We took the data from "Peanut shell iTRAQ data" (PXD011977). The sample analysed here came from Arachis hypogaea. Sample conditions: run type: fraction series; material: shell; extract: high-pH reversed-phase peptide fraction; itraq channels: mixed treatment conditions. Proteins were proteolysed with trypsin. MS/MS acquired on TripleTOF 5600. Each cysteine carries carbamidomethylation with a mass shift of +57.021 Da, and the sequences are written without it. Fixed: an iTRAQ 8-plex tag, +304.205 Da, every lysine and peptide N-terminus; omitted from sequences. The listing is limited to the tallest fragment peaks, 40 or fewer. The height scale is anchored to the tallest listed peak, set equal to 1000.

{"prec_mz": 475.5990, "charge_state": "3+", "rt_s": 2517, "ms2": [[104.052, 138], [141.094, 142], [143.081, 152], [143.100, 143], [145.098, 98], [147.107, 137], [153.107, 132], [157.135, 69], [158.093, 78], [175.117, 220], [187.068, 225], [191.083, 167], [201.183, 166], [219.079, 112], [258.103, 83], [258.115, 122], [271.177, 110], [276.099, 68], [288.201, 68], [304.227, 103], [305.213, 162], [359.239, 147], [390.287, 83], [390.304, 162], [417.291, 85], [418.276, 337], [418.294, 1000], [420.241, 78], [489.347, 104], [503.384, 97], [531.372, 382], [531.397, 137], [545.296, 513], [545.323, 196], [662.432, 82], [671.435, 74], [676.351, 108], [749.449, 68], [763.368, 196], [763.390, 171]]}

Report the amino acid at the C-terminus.
Arginine (R).

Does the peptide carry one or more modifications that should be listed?
Nope.

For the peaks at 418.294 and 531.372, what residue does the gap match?
It works out to 113.078, which fits leucine or isoleucine (L/I) (residue mass 113.084).

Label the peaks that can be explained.
mz,ion
175.12,y1 +R
288.20,y2 +L
359.24,y3 +A
545.30,y5 +GE
676.35,y6 +M
763.37,y7 +S
418.29,b1 +L
531.37,b2 +L
662.43,b3 +M
749.45,b4 +S
158.09,y1-NH3
271.18,y2-NH3
390.30,a1
503.38,a2
187.07,GE internal
191.08,MS-CO internal
219.08,MS internal
276.10,SMG internal
104.05,imm. M
305.21,cleaved tag

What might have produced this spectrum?
1. LLMSMGEALR (99%)

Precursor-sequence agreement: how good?
Calc. m/z 475.6017, error -5.8 ppm.

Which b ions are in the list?
b1, b2, b3 and b4.

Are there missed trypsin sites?
No missed cleavages.

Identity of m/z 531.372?
The ion b2 accounts for m/z 531.372: the first 2 residues (LL), charge 1+.